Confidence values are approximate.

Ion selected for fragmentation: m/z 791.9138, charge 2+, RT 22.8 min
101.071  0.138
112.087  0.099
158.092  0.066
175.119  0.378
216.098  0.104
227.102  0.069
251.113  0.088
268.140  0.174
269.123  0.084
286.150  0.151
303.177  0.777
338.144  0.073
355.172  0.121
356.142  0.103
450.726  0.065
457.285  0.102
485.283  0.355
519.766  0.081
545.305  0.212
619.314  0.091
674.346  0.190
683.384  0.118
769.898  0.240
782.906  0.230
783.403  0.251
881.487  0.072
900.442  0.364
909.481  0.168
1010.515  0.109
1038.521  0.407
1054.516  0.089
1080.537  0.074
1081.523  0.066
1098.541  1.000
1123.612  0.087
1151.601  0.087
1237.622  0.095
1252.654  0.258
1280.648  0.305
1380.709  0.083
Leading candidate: LSQRPTPEELEQR
ID confidence: 99%
Calculated mass: 1581.8111 Da | Precursor mass error: +1.2 ppm | Explained intensity: 86% | Observed mass: 1581.813 Da | Order not shown by the fragments: L1-R4, P5-T6, P7-E8
Peak identities:
175.119: y1 +R
303.177: y2 +Q
545.305: y4 +LE
674.346: y5 +E
900.442: y7 +PE
450.726: y7^2
1098.541: y9 +PT
485.283: b4
683.384: b6 +PT
909.481: b8 +PE
1038.521: b9 +E
519.766: b9^2
1151.601: b10 +L
1280.648: b11 +E
158.092: y1-NH3
286.150: y2-NH3
1080.537: y9-H2O
1081.523: y9-NH3
1237.622: y10-NH3
619.314: y10-NH3^2
457.285: a4
881.487: a8
1123.612: a10
1252.654: a11
782.906: precursor-H2O^2
783.403: precursor-NH3^2
216.098: internal SQ
227.102: internal PE
356.142: internal PEE
101.071: imm(Q)
112.087: imm(R-NH3)

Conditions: Experimental condition: run type: standard. Acquired with HCD fragmentation. The peptides are synthetic standards.